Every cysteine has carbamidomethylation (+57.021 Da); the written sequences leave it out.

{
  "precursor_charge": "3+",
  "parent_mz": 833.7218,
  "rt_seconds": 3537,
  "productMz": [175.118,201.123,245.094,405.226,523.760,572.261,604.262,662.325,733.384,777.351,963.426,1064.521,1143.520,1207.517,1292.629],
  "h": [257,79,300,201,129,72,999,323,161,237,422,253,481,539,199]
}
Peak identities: y1 at 175.118 | int(VT) at 201.123 | int(PM(ox)) at 245.094 | y3 at 405.226 | b10-H2O^2 at 523.760 | y10-CH4SO^2 at 572.261 | y10^2 at 604.262 | y6 at 662.325 | b7 at 733.384 | y7 at 777.351 | y8 at 963.426 | b10 at 1064.521 | y10-CH4SO at 1143.520 | y10 at 1207.517 | b12 at 1292.629
Proposed sequence: TAAKDFVTTEVEPM(ox)WDAADVMR
Probability: 0.90
Mods: oxidation on M14 | Monoisotopic mass: 2498.1458 Da | Precursor error: -0.9 ppm | Explained intensity: 100% | Bonds covered: 8 of 21 | Order not shown by the fragments: T1-V7, T8-E10, V11-E12, P13-M14, A17-D19, V20-M21

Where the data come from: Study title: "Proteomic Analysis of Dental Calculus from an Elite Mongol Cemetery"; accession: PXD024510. Recorded for this sample: organism: Homo sapiens; material: dental calculus (archaeological); extract: SP3 protein extraction, trypsin digest. The proteins were cleaved with trypsin. Which instrument? Q Exactive.